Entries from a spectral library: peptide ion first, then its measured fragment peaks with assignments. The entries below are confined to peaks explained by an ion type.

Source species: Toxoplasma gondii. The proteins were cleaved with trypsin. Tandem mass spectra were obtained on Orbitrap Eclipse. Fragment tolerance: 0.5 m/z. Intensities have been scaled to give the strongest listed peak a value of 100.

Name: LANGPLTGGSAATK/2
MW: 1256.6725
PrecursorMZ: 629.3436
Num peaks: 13
129.13 43 y1-H2O
147.13 26 y1
157.09 32 a2
185.14 28 b2
248.25 22 y2
591.37 56 y7
620.56 37 p-H2O²⁺
692.36 100 y8
693.37 21 y8 iso1
787.47 20 y9-H2O
902.56 52 y10
903.51 26 y10 iso1
959.57 25 y11
Estimated confidence: 99%

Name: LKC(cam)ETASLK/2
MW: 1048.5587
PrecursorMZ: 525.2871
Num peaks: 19
129.12 100 y1-H2O
147.11 12 y1
225.25 3 b2-NH3
242.23 12 b2
347.24 6 y3
402.22 5 b3
418.27 5 y4
468.91 47 y8²⁺
516.63 9 p-H2O²⁺
519.38 8 y5
520.41 3 y5 iso1
531.26 4 b4
648.43 12 y6
649.41 4 y6 iso1
772.45 2 b7-H2O
808.51 84 y7
809.52 38 y7 iso1
936.64 5 y8
937.64 2 y8 iso1
Estimated confidence: 99%

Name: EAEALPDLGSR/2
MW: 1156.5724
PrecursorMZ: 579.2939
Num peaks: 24
86.15 14 immonium L/I
102.06 9 a1
157.15 4 y1-H2O
173.12 9 a2
175.14 6 y1
183.10 10 b2-H2O
201.16 21 b2
312.12 23 b3-H2O
319.28 4 y3
322.76 10 y6²⁺
330.16 10 b3
383.21 17 b4-H2O
401.26 7 b4
432.30 23 y4
433.30 4 y4 iso1
514.36 4 b5
644.40 100 y6
645.40 27 y6 iso1
757.54 12 y7
758.47 5 y7 iso1
828.51 12 y8
829.58 7 y8 iso1
957.57 8 y9
958.59 4 y9 iso1
Estimated confidence: 99%

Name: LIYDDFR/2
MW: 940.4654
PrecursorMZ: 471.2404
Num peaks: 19
120.12 3 immonium F
136.05 11 immonium Y
158.06 3 y1-NH3
175.17 8 y1
199.18 75 a2
227.22 12 b2
305.17 4 y2-NH3
322.21 76 y2
437.23 16 y3
438.22 4 y3 iso1
462.48 3 p-H2O²⁺
552.31 12 y4
553.33 4 y4 iso1
698.38 4 y5-NH3
699.35 2 y5-NH3 iso1
715.36 100 y5
716.41 39 y5 iso1
828.49 15 y6
829.53 5 y6 iso1
Estimated confidence: 99%

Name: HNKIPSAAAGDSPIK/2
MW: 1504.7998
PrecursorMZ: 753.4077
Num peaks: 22
129.14 14 y1-H2O
147.13 9 y1
235.10 8 b2-NH3
243.16 8 y2-NH3
252.16 38 b2
357.29 10 y3
380.22 18 b3
444.37 17 y4
475.35 35 b4-H2O
493.32 35 b4
494.28 9 b4 iso1
616.56 7 y6
687.50 6 y7
731.34 6 b7-NH3
744.68 50 p-H2O²⁺
995.65 6 y11-H2O
1013.65 100 y11
1014.63 47 y11 iso1
1126.78 16 y12
1127.81 9 y12 iso1
1254.78 16 y13
1255.79 10 y13 iso1
Estimated confidence: 90%
Not ruled out: HNKIPSAAAGDSIPK - 5%